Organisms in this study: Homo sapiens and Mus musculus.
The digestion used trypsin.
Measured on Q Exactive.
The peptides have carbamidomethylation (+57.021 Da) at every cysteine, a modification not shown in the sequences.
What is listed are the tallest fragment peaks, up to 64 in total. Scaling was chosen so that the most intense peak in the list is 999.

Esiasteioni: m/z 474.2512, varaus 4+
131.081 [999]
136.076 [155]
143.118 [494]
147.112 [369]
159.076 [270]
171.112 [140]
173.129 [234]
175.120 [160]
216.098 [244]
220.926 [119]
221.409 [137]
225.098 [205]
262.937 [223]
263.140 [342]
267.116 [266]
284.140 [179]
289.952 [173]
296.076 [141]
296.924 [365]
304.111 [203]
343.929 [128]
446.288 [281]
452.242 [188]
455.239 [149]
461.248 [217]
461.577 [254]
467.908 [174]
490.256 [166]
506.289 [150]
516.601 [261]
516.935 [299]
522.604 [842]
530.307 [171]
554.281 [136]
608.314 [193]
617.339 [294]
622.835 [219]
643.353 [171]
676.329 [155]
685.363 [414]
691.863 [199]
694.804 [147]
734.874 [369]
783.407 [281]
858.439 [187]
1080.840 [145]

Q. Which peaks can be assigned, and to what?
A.
147.112,y1+ +K
506.289,y5+
643.353,y6+ +H
858.439,y8+ +SQ
622.835,y12++
461.248,y13+++ +H
734.874,y14++ +S
490.256,y14+++
783.407,y15++ +P
522.604,y15+++
159.076,b2+ +SA
216.098,b3+ +G
554.281,b17+++
131.081,a2+

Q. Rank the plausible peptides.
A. SAGLPSHSSVISQHSKGSK
Reliability: near certain
Other contenders: none close

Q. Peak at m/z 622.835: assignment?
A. The peak at m/z 622.835 is y12++: the last 12 residues (SSVISQHSKGSK), charge 2+.